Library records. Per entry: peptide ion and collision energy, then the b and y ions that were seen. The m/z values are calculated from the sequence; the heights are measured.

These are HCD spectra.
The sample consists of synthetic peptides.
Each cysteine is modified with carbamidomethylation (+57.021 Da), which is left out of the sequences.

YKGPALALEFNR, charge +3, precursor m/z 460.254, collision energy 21
175.119  2 (y1)
218.619  2 (y3 2+)
259.142  1 (b5 2+)
283.140  3 (y4 2+)
289.162  6 (y2)
292.166  4 (b2)
315.684  7 (b6 2+)
339.682  29 (y5 2+)
349.187  1 (b3)
351.203  20 (b7 2+)
375.201  7 (y6 2+)
407.745  10 (b8 2+)
431.743  1 (y7 2+)
436.230  62 (y3)
446.240  1 (b4)
472.266  8 (b9 2+)
517.277  13 (b5)
544.298  2 (y10 2+)
545.800  1 (b10 2+)
565.273  100 (y4)
608.346  1 (y11 2+)
630.361  28 (b6)
678.357  52 (y5)
701.398  68 (b7)
749.394  19 (y6)
814.482  10 (b8)
862.478  1 (y7)
943.525  2 (b9)

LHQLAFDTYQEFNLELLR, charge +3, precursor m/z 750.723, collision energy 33
175.119  34 (y1)
251.150  38 (b2)
288.203  18 (y2)
355.703  1 (b6 2+)
379.209  42 (b3)
401.287  41 (y3)
413.216  3 (b7 2+)
463.740  19 (b8 2+)
492.293  23 (b4)
530.330  55 (y4)
545.272  1 (b9 2+)
563.330  49 (b5)
643.414  42 (y5)
673.822  5 (b11 2+)
710.398  30 (b6)
757.457  73 (y6)
825.425  32 (b7)
904.525  100 (y7)
926.473  43 (b8)
1033.568  86 (y8)
1089.536  15 (b9)
1161.626  50 (y9)
1217.595  5 (b10)
1324.690  5 (y10)
1346.638  6 (b11)

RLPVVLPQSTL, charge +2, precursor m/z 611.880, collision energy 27
132.102  2 (y1)
233.150  12 (y2)
270.192  3 (b2)
283.195  1 (b5 2+)
320.182  4 (y3)
339.737  3 (b6 2+)
388.263  3 (b7 2+)
448.240  1 (y4)
452.292  4 (b8 2+)
466.314  6 (b4)
495.808  5 (b9 2+)
545.293  44 (y5)
565.382  25 (b5)
658.377  10 (y6)
678.466  100 (b6)
757.445  1 (y7)
775.519  1 (b7)
903.577  17 (b8)
953.567  1 (y9)
990.609  9 (b9)
1091.657  2 (b10)

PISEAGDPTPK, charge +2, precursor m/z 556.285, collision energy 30
147.113  15 (y1)
211.144  37 (b2)
244.166  44 (y2)
298.176  11 (b3)
345.213  2 (y3)
427.219  9 (b4)
442.266  52 (y4)
498.256  6 (b5)
507.759  3 (y10 2+)
614.314  10 (y6)
670.304  33 (b7)
685.352  16 (y7)
814.394  11 (y8)
868.405  8 (b9)
901.426  100 (y9)
1014.510  18 (y10)

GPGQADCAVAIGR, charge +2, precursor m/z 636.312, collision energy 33
155.081  38 (b2)
175.119  13 (y1)
212.103  18 (b3)
232.140  48 (y2)
340.162  34 (b4)
345.224  17 (y3)
411.199  9 (b5)
416.262  57 (y4)
515.330  23 (y5)
526.226  7 (b6)
530.764  2 (y10 2+)
559.275  2 (y11 2+)
586.367  21 (y6)
607.801  26 (y12 2+)
686.256  2 (b7)
746.398  51 (y7)
757.293  2 (b8)
856.362  3 (b9)
861.425  73 (y8)
927.399  4 (b10)
932.462  100 (y9)
1040.483  4 (b11)
1060.520  12 (y10)
1117.542  40 (y11)

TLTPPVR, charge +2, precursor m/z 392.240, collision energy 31
175.119  18 (y1)
215.139  45 (b2)
234.650  33 (y4 2+)
274.187  2 (y2)
285.174  3 (y5 2+)
316.187  5 (b3)
371.240  42 (y3)
468.293  100 (y4)
569.341  90 (y5)
682.425  3 (y6)

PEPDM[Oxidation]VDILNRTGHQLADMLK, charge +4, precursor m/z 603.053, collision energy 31
147.113  26 (y1)
227.103  50 (b2)
260.197  6 (y2)
391.237  11 (y3)
409.726  4 (y7 2+)
439.182  5 (b4)
506.264  4 (y4)
537.300  15 (y14 3+)
573.942  6 (b15 3+)
575.642  6 (y15 3+)
577.301  12 (y5)
586.218  7 (b5)
635.340  4 (y11 2+)
673.658  11 (b18 3+)
690.385  16 (y6)
692.362  21 (y12 2+)
728.370  100 (y19 3+)
748.904  22 (y13 2+)
796.380  8 (b14 2+)
805.446  17 (y14 2+)
818.444  9 (y7)
862.959  20 (y15 2+)
912.493  12 (y16 2+)
1043.525  6 (y18 2+)

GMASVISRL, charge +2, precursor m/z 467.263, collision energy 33
132.102  4 (y1)
189.069  51 (b2)
260.106  12 (b3)
288.203  4 (y2)
294.197  2 (y5 2+)
347.138  4 (b4)
375.235  36 (y3)
488.319  81 (y4)
587.388  43 (y5)
674.420  80 (y6)
745.457  100 (y7)

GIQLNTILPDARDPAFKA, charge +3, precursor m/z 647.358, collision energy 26
171.113  35 (b2)
218.150  12 (y2)
299.171  87 (b3)
365.218  3 (y3)
412.255  15 (b4)
436.255  1 (y4)
438.240  30 (y8 2+)
526.298  6 (b5)
533.308  39 (y5)
544.280  45 (y10 2+)
600.822  48 (y11 2+)
627.346  6 (b6)
646.870  31 (b12 2+)
657.364  35 (y12 2+)
707.888  43 (y13 2+)
740.430  3 (b7)
764.910  100 (y14 2+)
804.436  39 (y7)
821.452  86 (y15 2+)
875.473  4 (y8)
885.481  50 (y16 2+)
926.010  4 (b17 2+)
1087.553  19 (y10)
1200.637  5 (y11)